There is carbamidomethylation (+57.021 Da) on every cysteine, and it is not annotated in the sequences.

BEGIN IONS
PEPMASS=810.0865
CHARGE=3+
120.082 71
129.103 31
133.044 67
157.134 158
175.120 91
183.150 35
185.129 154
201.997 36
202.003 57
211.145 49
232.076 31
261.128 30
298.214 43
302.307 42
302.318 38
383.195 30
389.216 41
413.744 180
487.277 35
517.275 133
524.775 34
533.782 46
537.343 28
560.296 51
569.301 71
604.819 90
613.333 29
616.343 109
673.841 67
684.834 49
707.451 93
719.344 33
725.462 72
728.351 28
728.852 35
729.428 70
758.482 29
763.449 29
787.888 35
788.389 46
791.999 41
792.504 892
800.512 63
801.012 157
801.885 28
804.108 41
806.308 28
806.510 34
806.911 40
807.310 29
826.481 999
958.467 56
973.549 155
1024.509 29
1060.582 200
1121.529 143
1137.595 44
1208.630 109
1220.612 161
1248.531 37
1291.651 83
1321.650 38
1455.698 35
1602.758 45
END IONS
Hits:
* ALLKEHASESAACSFPLVQVDR (prob. 99%)
Share of listed intensity explained: 62%; Cleavages seen: 14 of 21; Organism: Bos taurus; Neutral mass: 2427.238 Da
Ion assignments:
120.082: immonium F
133.044: immonium C(cam)
157.134: a2
175.120: y1
183.150: int(PL-CO)
185.129: b2
211.145: int(PL)
232.076: int(AC)
298.214: b3
389.216: y3
413.744: y7(2+)
487.277: y8(2+)
517.275: y4
524.775: b10-H2O(2+)
533.782: b10(2+)
537.343: b5-H2O
560.296: b11-H2O(2+)
569.301: b11(2+)
604.819: b12(2+)
616.343: y5
684.834: b13(2+)
719.344: b14-H2O(2+)
728.351: b14(2+)
728.852: b14(2+) isotope
729.428: y6
763.449: b7
801.885: b15(2+)
826.481: y7
973.549: y8
1060.582: y9
1137.595: b11
1208.630: b12
1220.612: y10
1291.651: y11
1455.698: b14
1602.758: b15

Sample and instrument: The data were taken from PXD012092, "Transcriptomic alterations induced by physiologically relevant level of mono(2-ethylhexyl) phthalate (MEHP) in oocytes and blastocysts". Species of origin: Bos taurus. The study tests whether a physiologically relevant residual level of MEHP (20 nM) during in vitro maturation of bovine oocytes alters the oocytes and the blastocysts derived from them. The oocytes were matured with or without MEHP for 22 h, and a feasibility proteomic comparison was made on pools of 200 mature oocytes per group (control and MEHP). The sample: material: in vitro matured oocytes (pool of 200). Digested with trypsin. Instrument | Q Exactive.